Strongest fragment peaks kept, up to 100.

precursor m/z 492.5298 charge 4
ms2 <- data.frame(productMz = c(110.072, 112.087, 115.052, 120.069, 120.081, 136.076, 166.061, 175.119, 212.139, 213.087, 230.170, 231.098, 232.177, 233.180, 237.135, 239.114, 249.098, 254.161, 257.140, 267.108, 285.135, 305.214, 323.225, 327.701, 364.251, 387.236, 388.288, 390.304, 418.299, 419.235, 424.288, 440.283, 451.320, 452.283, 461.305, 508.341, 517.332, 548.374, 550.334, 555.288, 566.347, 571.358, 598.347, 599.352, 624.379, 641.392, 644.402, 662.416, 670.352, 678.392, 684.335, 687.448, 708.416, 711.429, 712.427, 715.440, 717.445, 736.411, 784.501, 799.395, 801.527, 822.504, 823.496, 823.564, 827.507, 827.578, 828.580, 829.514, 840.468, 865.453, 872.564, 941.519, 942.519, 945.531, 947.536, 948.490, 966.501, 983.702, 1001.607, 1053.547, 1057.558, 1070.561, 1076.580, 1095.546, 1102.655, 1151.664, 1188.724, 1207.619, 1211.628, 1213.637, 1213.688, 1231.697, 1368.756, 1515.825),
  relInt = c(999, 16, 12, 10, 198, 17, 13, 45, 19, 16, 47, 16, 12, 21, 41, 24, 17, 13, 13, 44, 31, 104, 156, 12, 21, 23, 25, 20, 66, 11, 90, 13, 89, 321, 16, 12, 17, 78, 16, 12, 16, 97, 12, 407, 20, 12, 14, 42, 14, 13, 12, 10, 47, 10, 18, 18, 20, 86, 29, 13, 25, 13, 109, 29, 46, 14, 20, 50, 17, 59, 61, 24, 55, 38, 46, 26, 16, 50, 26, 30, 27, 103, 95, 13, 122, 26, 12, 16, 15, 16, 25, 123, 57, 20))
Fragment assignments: 451.320 [y1]; 548.374 [y2]; 801.527 [y4]; 872.564 [y5]; 1001.607 [y6]; 1102.655 [y7]; 1231.697 [y8]; 1368.756 [y9]; 1515.825 [y10]; 452.283 [b1]; 599.352 [b2]; 736.411 [b3]; 865.453 [b4]; 966.501 [b5]; 1095.546 [b6]; 687.448 [y3-NH3]; 784.501 [y4-NH3]; 1213.688 [y8-H2O]; 948.490 [b5-H2O]; 424.288 [a1]; 571.358 [a2]; 708.416 [a3]; 213.087 [internal-ET-H2O]; 231.098 [internal-ET]; 239.114 [internal-HE-CO]; 249.098 [internal-HE-H2O]; 254.161 [internal-PR]; 257.140 [internal-FH-CO]; 267.108 [internal-HE]; 285.135 [internal-FH]; 110.072 [immonium H]; 112.087 [immonium R-NH3]; 120.081 [immonium F]; 305.214 [tag ion]
Possible peptides:
1. [TMTpro]-FFHETEAPRPK[TMTpro] (0.99)
Modified residues: a TMTpro tag on the N-terminus and a TMTpro tag on K11 | Elemental formula: C79[13C]14H141N19[15N]4O23 | Calculated monoisotopic mass: 1966.0922 Da | Precursor mass error: -1.1 ppm | Matched intensity: 66% | Bond coverage: 9 of 10

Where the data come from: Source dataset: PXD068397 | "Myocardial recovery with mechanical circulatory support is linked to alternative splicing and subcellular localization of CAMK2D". The sample under study is from Homo sapiens. For digestion, trypsin was used. Instrument = Q Exactive HF-X. Fragment m/z values are singly charged equivalents where a charge could be assigned, and as recorded otherwise.